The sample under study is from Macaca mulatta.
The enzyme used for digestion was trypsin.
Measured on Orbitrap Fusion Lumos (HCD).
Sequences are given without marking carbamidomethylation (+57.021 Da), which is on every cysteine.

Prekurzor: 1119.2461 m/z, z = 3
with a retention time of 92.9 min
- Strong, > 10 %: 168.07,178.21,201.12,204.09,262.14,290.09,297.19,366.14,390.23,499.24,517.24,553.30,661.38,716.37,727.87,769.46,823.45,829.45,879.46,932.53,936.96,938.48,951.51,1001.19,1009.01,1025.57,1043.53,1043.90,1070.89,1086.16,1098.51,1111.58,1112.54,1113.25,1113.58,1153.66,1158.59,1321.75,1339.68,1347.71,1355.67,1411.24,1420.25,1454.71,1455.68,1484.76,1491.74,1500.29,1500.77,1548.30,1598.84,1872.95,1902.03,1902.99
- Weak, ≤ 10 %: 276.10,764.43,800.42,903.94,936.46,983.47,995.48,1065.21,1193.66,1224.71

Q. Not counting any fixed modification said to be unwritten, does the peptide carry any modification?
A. Yes, the peptide carries deamidation on N12.

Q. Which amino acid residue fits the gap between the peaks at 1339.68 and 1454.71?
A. Subtraction gives 115.03, which matches the residue mass of asparagine (N) with deamidation (115.03).

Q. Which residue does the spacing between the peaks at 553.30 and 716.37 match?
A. The gap equals 163.07 and corresponds to tyrosine (Y), which has a residue mass of 163.06.

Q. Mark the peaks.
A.
* 201.12 = a2
* 262.14 = y2
* 297.19 = internal PAK
* 390.23 = y3
* 499.24 = b4-H2O
* 517.24 = b4
* 553.30 = y4
* 661.38 = y11++
* 716.37 = y5
* 727.87 = b12++
* 764.43 = internal PVLYYK
* 829.45 = y6
* 936.46 = b16++
* 936.96 = b16++ M+1
* 951.51 = y16++
* 1009.01 = y17++
* 1025.57 = y8
* 1113.25 = parent-H2O+++
* 1113.58 = parent-NH3+++
* 1153.66 = y9
* 1224.71 = y10
* 1321.75 = y11
* 1339.68 = b11
* 1411.24 = y24-H2O++
* 1420.25 = y24++
* 1454.71 = b12
* 1491.74 = y25-NH3++
* 1598.84 = y13
* 1902.03 = y16

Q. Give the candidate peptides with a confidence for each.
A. EVKCPFPLRPDN[Deamidated]GFVNYPAKPVLYYKDK (prob. 0.99)

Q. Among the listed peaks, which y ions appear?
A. y2, y3, y4, y5, y6, y8, y9, y10, y11, y13, y16, y17 and y24.